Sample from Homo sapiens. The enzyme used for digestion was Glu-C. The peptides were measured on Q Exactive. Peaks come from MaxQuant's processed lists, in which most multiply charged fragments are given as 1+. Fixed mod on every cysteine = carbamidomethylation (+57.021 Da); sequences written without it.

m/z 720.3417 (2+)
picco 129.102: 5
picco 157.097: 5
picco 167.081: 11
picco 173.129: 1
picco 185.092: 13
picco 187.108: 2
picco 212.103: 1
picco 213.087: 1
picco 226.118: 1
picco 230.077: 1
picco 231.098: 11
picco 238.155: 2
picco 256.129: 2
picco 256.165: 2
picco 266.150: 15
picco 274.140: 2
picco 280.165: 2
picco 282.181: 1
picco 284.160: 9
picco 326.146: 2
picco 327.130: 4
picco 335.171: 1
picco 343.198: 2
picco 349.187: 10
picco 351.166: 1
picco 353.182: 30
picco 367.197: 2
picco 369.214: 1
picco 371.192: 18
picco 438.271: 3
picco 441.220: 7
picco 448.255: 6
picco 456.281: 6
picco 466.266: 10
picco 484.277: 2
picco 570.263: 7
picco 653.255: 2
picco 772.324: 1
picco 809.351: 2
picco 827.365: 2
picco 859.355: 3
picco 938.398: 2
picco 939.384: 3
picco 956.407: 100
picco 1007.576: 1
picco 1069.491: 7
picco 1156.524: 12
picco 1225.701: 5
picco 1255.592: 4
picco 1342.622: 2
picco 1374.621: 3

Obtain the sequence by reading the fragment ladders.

The precursor at m/z 720.3417, charge 2+, has a neutral mass of 1438.669 Da.

y ladder, read from the C-terminal end, beginning with water plus a proton (19.018):
y 441.220: +422.202 = a gap of unknown composition
y 570.263: +129.043 = E
y 772.324: +202.061 = a gap, perhaps A + M, or D + S
y 859.355: +87.031 = S
y 956.407: +97.052 = P
y 1069.491: +113.084 = L/I
y 1156.524: +87.033 = S
y 1255.592: +99.068 = V
y 1342.622: +87.030 = S
Taking the last y ion from MH+ leaves 97.05 = P

b series (read from the N-terminus; start 1.007, a proton):
b2 185.092: +184.085 = a gap, perhaps P + S
b3 284.160: +99.068 = V
b4 371.192: +87.032 = S
b5 484.277: +113.085 = L/I

Result: PSVSLPS{202.061}E{422.202}, incomplete where a mass is shown. L stands for leucine or isoleucine, which have the same mass.

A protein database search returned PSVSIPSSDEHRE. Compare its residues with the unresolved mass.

- SD: calculated 202.059, observed 202.061
- HRE: calculated 422.203, observed 422.202
The whole peptide comes to 1438.669 Da, against 1438.669 measured.

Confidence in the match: confident, 99%
Annotation:
441.220: y_3
570.263: y_4
772.324: y_6
859.355: y_7
956.407: y_8
1069.491: y_9
1156.524: y_10
1255.592: y_11
1342.622: y_12
185.092: b_2
284.160: b_3
371.192: b_4
484.277: b_5
938.398: y_8-H2O
939.384: y_8-NH3
167.081: b_2-H2O
266.150: b_3-H2O
353.182: b_4-H2O
466.266: b_5-H2O
157.097: a_2
256.165: a_3
343.198: a_4
456.281: a_5
187.108: internal SV
256.129: internal SVS-H2O
274.140: internal SVS
653.255: internal PSSDEH